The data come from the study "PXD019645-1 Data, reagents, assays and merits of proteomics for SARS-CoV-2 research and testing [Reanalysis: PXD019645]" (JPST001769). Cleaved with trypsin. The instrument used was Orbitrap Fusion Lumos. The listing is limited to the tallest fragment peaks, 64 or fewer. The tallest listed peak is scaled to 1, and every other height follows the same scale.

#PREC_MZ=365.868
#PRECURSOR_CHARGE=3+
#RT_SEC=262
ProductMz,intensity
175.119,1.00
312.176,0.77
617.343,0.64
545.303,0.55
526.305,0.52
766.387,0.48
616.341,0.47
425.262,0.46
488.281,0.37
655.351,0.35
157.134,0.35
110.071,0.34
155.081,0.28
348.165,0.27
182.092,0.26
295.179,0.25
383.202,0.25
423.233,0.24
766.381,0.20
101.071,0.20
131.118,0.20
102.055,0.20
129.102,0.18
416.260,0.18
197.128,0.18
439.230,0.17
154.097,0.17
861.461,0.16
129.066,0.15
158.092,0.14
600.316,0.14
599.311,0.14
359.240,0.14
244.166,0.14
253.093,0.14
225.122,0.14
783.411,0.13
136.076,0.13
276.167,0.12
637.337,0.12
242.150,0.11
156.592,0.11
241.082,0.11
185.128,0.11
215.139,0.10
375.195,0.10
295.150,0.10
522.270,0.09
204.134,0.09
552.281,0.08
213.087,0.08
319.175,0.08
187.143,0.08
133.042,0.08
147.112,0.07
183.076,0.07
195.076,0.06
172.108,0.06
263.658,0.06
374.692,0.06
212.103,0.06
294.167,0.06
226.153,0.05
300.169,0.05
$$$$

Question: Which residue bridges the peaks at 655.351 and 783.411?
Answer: Measured gap 128.060 versus residue mass 128.059: a match to glutamine (Q).

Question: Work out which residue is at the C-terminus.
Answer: R (arginine).

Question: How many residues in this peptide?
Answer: 9 residues long.

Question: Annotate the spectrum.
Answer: 175.119 [y1 +R] | 312.176 [y2 +H] | 156.592 [y2++] | 425.262 [y3 +L] | 526.305 [y4 +T] | 263.658 [y4++] | 655.351 [y5 +E] | 783.411 [y6 +Q] | 158.092 [y1-NH3] | 294.167 [y2-H2O] | 295.150 [y2-NH3] | 637.337 [y5-H2O] | 319.175 [y5-H2O++] | 766.387 [y6-NH3] | 383.202 [y6-H2O++] | 182.092 [b2-H2O] | 183.076 [b2-NH3] | 295.179 [b3-H2O] | 423.233 [b4-H2O] | 552.281 [b5-H2O] | 101.071 [a1] | 172.108 [a2] | 157.134 [internal AL-CO] | 185.128 [internal AL] | 187.143 [internal TL-CO] | 197.128 [internal TL-H2O] | 215.139 [internal TL] | 242.150 [internal LQ] | 102.055 [immonium E] | 110.071 [immonium H]

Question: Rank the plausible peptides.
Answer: QALQETLHR
ID confidence: 99%
Could also be: none

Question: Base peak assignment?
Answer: m/z 175.119 is labelled y1, which refers to the last residue (R), charge 1+.

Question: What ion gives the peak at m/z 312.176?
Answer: m/z 312.176 is labelled y2, which refers to the last 2 residues (HR), charge 1+.

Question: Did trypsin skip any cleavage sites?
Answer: Missed cleavages: none.

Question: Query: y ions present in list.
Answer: y1, y2, y3, y4, y5 and y6.